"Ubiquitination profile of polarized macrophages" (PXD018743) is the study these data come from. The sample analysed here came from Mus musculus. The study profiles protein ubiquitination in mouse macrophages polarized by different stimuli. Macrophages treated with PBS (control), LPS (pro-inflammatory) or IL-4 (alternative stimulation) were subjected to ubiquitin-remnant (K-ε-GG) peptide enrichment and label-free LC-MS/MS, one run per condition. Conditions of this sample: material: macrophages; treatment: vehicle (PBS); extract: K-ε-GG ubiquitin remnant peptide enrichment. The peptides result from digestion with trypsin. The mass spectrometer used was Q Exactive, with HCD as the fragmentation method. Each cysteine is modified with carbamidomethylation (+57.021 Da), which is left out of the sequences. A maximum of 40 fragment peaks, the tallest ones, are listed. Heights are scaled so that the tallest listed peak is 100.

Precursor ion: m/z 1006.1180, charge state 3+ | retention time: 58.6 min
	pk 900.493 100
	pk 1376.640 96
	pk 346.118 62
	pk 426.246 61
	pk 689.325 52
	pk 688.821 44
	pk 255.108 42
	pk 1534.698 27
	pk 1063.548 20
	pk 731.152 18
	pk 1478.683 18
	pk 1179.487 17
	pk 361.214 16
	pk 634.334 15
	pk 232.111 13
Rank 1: NACVDQFTTLCATGTPENCK[+114.0429]SWSVR
Est. probability: 60%
Other candidates: none of these, 40%
Labelled peaks:
mz,ion
346.12,b3
361.21,y3
634.33,y5
688.82,y10(2+)
689.33,y10(2+)+i
1376.64,y10
1534.70,y12